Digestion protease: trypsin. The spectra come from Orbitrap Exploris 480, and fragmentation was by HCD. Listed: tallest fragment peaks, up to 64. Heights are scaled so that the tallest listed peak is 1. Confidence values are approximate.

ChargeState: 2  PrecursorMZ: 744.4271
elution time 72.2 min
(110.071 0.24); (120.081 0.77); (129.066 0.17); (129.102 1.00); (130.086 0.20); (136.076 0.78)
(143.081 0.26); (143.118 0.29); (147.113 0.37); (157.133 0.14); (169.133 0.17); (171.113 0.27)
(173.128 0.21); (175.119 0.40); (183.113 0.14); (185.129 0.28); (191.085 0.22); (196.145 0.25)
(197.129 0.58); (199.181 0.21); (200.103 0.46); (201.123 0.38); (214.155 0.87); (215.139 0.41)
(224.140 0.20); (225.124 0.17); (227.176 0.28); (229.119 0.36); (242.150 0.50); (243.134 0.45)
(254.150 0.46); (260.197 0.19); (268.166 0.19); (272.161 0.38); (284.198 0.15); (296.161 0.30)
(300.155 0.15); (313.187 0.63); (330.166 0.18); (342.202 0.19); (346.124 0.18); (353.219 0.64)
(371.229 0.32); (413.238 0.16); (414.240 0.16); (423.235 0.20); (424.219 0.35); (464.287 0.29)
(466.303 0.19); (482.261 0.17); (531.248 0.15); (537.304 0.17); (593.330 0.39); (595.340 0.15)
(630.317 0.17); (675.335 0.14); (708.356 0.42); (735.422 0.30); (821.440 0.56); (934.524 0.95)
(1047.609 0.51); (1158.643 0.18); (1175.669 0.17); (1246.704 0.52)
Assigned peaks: 147.113 y(1) +K | 260.197 y(2) +I | 464.287 y(4) +GF | 593.330 y(5) +E | 708.356 y(6) +D | 821.440 y(7) +L | 934.524 y(8) +L | 1047.609 y(9) +I | 1175.669 y(10) +Q | 1246.704 y(11) +A | 242.150 b(2) +QL | 313.187 b(3) +A | 129.102 y(1)-H2O | 130.086 y(1)-NH3 | 1158.643 y(10)-NH3 | 224.140 b(2)-H2O | 225.124 b(2)-NH3 | 296.161 b(3)-NH3 | 423.235 b(4)-H2O | 424.219 b(4)-NH3 | 537.304 b(5)-NH3 | 214.155 a(2) | 735.422 prec-H2O²⁺ | 157.133 internal LA-CO | 185.129 internal LA | 199.181 internal IL-CO | 200.103 internal AQ | 201.123 internal LD-CO | 227.176 internal IL | 229.119 internal LD | 342.202 internal LLD | 120.081 imm. F
Candidate peptides:
#1 QLAQILLDEGFIK (99%)
Calculated mass: 1486.8395 Da
Intensity explained: 59%
Order taken from the database: Q1-L2, G10-F11